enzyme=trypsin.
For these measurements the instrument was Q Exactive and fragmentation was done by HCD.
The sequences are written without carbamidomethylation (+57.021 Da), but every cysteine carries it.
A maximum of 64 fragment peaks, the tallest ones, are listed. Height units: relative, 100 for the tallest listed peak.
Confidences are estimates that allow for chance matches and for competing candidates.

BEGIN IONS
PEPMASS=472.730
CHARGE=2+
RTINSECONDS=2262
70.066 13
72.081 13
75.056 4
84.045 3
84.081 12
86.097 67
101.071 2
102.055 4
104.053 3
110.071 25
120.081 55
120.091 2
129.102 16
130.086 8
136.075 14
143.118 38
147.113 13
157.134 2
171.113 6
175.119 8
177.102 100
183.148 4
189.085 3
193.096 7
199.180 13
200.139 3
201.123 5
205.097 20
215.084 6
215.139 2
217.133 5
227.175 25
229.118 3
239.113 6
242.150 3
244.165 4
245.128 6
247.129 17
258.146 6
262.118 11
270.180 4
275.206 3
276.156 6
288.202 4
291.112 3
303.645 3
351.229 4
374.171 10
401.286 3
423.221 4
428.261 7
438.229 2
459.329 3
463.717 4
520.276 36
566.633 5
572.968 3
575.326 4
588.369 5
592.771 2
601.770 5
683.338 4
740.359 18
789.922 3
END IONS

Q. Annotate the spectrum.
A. 147.113 is y1 +K, 276.156 is y2 +E, 423.221 is y3 +F, 520.276 is y4 +P, 683.338 is y5 +Y, 740.359 is y6 +G, 205.097 is b2 +GF, 262.118 is b3 +G, 129.102 is y1-18, 130.086 is y1-17, 258.146 is y2-18, 177.102 is a2, 217.133 is int. PF-28, 245.128 is int. PF, 374.171 is int. PFE, 70.066 is imm(P), 84.045 is imm(E-18), 84.081 is imm(K-17), 102.055 is imm(E), 120.081 is imm(F), 136.075 is imm(Y)

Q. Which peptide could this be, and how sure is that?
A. GFGYPFEK - 99%

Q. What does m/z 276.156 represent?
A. That's y2 at m/z 276.156, in other words the last 2 residues (EK), charge 1+.